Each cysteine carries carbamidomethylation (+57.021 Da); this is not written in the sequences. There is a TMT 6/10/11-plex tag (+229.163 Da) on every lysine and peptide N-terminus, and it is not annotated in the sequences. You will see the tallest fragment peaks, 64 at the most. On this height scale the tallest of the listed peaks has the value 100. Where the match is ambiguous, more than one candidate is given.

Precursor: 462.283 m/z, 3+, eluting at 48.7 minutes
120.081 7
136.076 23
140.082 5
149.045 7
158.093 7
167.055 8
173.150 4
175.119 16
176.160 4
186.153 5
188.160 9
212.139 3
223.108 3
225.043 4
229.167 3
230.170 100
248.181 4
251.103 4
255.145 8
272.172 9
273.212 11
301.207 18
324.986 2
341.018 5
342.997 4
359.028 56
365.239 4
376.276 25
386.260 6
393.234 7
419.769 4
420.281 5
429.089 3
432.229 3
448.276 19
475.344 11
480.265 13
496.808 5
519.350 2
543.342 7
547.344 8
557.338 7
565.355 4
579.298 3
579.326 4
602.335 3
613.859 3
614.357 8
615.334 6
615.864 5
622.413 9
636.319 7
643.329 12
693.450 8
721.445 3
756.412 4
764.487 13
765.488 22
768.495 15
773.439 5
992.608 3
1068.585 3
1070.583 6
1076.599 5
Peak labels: [(136.08, "Y immonium"), (158.09, "y1-NH3"), (175.12, "y1"), (230.17, "whole tag"), (255.15, "y2-NH3"), (272.17, "y2"), (365.24, "a1"), (393.23, "b1"), (480.27, "b2"), (496.81, "y6++"), (557.34, "b5++"), (615.33, "a3"), (643.33, "b3"), (721.45, "internal SYLK"), (756.41, "b4"), (992.61, "y6")]
Peptide matches:
1. YSYLKPR, 99%
PTMs: only the fixed ones
Formula: C60[13C]8H107N13[15N]2O15
Matched intensity: 37%
Bonds covered: 6 of 6
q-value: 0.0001
Neutral mass: 1383.827 Da
Residues the ladder does not order: none

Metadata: Sample organism: Mus musculus. Liver lysed in urea/CHAPS buffer, desalted, TMT-10-plex labelled; nano-UPLC (C18, 150 min gradient) on Q Exactive HF; search against mouse UniProt in ProteomeDiscoverer 2.2. The sample: material: liver. The enzyme used for digestion was trypsin. Spectra were acquired on Q Exactive HF.